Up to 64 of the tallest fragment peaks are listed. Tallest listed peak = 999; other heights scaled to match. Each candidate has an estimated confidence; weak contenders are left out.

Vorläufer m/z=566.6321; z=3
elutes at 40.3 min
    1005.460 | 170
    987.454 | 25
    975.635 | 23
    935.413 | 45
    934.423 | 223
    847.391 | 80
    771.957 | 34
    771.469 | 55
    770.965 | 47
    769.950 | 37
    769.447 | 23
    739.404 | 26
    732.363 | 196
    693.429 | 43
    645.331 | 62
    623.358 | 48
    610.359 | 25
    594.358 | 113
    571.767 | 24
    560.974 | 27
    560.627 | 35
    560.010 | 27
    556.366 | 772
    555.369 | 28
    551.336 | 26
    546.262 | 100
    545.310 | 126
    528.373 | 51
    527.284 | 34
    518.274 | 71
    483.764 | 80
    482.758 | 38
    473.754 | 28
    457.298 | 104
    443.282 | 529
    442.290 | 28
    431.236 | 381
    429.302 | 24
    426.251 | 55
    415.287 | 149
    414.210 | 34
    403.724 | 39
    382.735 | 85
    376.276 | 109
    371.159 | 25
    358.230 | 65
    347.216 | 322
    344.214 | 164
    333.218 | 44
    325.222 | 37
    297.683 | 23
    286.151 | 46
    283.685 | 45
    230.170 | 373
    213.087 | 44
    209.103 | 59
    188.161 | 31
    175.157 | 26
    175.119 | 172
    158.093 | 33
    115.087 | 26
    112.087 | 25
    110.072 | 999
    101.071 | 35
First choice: [TMT6plex]-NVIHASDSVDGAQR
Conf.: firm
PTMs: a TMT 6/10/11-plex tag on the N-terminus | Intensity explained: 79% | Bonds covered: 11 of 13 | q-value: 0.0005 | From protein: Nucleoside diphosphate kinase, mitochondrial (Nme4, Q9WV84) | Residues: 147-160 | Organism: Mus musculus | Neutral mass: 1696.874 Da | Order taken from the database: G11-Q13
Ions assigned:
110.072 → imm(H)
556.366 → b3
443.282 → b2
431.236 → y4
230.170 → whole tag
347.216 → b4^2
934.423 → y9
732.363 → y7
175.119 → y1
1005.460 → y10
344.214 → b1
415.287 → a2
546.262 → y5
382.735 → b5^2
847.391 → y8
483.764 → b7^2
518.274 → b8-H2O^2
645.331 → y6
209.103 → internal-HA
426.251 → b6^2
528.373 → a3
286.151 → y2-NH3
693.429 → b4
101.071 → imm(Q)
560.627 → precursor-H2O^3
527.284 → b8^2
414.210 → y4-NH3
158.093 → y1-NH3
987.454 → y10-H2O
112.087 → imm(R-NH3)
571.767 → y11^2

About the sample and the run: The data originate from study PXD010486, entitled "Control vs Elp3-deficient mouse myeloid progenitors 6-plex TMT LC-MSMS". Sample species: Mus musculus. Conditions of this sample: material: bone marrow myeloid progenitor cells (Lineage- Sca1- Kit+); genotypes mixed: control (Elp3 floxed) and Elp3-deficient (Elp3 floxed vav-iCre), 3 each. Proteolysis: trypsin. Instrument: Q Exactive.